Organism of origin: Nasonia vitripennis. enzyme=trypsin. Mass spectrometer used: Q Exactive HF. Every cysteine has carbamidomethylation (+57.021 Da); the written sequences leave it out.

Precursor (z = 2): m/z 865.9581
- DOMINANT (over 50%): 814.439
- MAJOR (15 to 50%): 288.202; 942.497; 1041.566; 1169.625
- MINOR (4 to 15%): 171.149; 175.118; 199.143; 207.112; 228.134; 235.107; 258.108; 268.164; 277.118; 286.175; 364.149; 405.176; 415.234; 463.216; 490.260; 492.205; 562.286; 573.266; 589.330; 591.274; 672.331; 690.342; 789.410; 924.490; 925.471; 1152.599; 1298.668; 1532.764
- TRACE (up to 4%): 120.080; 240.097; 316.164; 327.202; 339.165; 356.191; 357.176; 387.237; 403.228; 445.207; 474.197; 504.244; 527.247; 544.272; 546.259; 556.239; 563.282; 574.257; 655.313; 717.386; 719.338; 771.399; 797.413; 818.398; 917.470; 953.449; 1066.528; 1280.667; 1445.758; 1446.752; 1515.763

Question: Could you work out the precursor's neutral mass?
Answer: Taking the proton mass 1.00728 off the m/z and then multiplying by 2 gives 1729.902 Da.

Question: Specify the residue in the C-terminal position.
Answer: Arginine (R).

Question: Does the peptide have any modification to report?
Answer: The answer is no.

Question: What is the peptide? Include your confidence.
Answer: VVSFEQVQPQVSDIR [99%]

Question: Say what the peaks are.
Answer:
y1 175.118
y2 288.202
y3 403.228
y4 490.260
y5 589.330
y6 717.386
y7 814.439
y8 942.497
y9 1041.566
y10 1169.625
y11 1298.668
y13 1532.764
b2 199.143
b3 286.175
b5 562.286
b6 690.342
b7 789.410
b8 917.470
y7-NH3 797.413
y8-H2O 924.490
y8-NH3 925.471
y10-NH3 1152.599
b3-H2O 268.164
b4-H2O 415.234
b5-H2O 544.272
b6-H2O 672.331
b7-H2O 771.399
a2 171.149
internal SF-CO 207.112
internal QV 228.134
internal SF 235.107
internal EQ-H2O 240.097
internal EQ 258.108
internal FE 277.118
internal EQV-H2O 339.165
internal QVQ 356.191
internal EQV 357.176
internal SFE 364.149
internal FEQ 405.176
internal VSFE 463.216
internal SFEQ 492.205
internal FEQV 504.244
internal PQVSD 527.247
imm F 120.080

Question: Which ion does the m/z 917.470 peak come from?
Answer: That peak, m/z 917.470, is b8: the first 8 residues (VVSFEQVQ), charge 1+.

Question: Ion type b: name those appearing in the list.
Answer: b2, b3, b5, b6, b7 and b8.

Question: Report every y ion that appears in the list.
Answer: y1, y2, y3, y4, y5, y6, y7, y8, y9, y10, y11 and y13.

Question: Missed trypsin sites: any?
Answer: No.